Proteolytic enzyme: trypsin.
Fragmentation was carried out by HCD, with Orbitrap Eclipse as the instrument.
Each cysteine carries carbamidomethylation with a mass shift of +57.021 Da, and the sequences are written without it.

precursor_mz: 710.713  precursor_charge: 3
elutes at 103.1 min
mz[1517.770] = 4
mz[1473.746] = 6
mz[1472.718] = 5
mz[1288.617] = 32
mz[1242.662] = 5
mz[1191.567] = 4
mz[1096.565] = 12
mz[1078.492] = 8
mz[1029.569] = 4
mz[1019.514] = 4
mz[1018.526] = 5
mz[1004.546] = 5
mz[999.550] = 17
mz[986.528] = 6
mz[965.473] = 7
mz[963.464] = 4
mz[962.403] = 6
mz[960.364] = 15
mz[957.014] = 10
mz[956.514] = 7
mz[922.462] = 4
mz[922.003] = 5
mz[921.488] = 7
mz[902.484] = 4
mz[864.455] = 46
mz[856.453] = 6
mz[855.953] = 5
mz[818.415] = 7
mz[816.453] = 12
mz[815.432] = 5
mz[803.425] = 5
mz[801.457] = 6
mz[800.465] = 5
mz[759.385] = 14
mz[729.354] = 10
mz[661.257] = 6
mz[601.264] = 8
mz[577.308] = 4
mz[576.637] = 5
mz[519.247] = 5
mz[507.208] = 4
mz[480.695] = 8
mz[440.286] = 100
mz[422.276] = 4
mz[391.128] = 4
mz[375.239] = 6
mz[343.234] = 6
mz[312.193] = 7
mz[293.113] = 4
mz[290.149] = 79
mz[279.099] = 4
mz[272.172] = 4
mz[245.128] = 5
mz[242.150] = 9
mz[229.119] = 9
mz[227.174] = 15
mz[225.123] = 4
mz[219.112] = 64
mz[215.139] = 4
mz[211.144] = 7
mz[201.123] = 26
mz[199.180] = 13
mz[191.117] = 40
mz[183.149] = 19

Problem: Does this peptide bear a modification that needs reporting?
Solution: The answer is no.

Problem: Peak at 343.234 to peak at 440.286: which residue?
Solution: Peak-to-peak difference 97.052; matches proline (P), residue mass 97.053.

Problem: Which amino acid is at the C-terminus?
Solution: Lysine, i.e. K.

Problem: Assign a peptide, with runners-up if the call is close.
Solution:
* AFALPISGMDKPVFTDPPVK (prob. 99%)

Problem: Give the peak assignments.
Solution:
183.149	int(LP-CO)
191.117	a2
201.123	int(IS)
211.144	int(LP)
219.112	b2
290.149	b3
343.234	y3
391.128	int(SGMD)
422.276	y4-H2O
440.286	y4
601.264	int(PISGMD)
759.385	y14++
803.425	y7
864.455	y16++
956.514	y18++
957.014	y18++ isotope
999.550	y9
1242.662	y11
1517.770	y14

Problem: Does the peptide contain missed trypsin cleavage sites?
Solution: There are none.

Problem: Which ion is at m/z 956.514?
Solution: m/z 956.514 is y18++: the last 18 residues (ALPISGMDKPVFTDPPVK), charge 2+.

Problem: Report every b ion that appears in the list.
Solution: b2 and b3.

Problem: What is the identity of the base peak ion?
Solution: Peak at m/z 440.286, assigned y4: the last 4 residues (PPVK), charge 1+.